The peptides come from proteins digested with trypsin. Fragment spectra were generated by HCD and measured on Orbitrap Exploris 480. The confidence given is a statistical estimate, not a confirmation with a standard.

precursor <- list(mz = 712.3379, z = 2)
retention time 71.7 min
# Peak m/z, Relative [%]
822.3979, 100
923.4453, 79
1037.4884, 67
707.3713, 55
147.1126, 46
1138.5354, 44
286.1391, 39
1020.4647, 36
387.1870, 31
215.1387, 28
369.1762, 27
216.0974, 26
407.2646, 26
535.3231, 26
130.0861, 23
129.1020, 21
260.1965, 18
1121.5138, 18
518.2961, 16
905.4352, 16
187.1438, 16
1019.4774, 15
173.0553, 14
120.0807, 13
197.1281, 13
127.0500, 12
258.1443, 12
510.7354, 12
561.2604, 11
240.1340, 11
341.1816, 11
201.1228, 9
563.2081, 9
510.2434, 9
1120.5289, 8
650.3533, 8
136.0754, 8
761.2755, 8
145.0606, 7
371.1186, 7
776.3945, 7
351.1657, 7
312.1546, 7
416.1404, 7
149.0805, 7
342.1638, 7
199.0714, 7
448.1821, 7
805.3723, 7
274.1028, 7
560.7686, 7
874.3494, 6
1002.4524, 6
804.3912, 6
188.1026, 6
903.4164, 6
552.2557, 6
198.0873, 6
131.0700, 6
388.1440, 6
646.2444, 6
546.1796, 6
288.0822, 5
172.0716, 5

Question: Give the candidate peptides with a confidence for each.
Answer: GDLTNTN(+0.98)GDQFLK, probability 99%

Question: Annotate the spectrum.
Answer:
147.1126 y1
260.1965 y2
407.2646 y3
535.3231 y4
650.3533 y5
707.3713 y6
822.3979 y7
923.4453 y8
1037.4884 y9
1138.5354 y10
173.0553 b2
286.1391 b3
387.1870 b4
129.1020 y1-H2O
130.0861 y1-NH3
518.2961 y4-NH3
804.3912 y7-H2O
805.3723 y7-NH3
905.4352 y8-H2O
1019.4774 y9-H2O
1020.4647 y9-NH3
510.2434 y9-H2O++
510.7354 y9-NH3++
1120.5289 y10-H2O
1121.5138 y10-NH3
560.7686 y10-H2O++
561.2604 y10-NH3++
369.1762 b4-H2O
145.0606 a2
258.1443 a3
187.1438 int(LT-CO)
188.1026 int(TN-CO)
197.1281 int(LT-H2O)
198.0873 int(TN-H2O)
215.1387 int(LT)
216.0974 int(TN)
274.1028 int(TN(+0.98)G)
288.0822 int(N(+0.98)GD)
388.1440 int(NTN(+0.98)G)
416.1404 int(N(+0.98)GDQ)
448.1821 int(GDQF)
120.0807 immonium F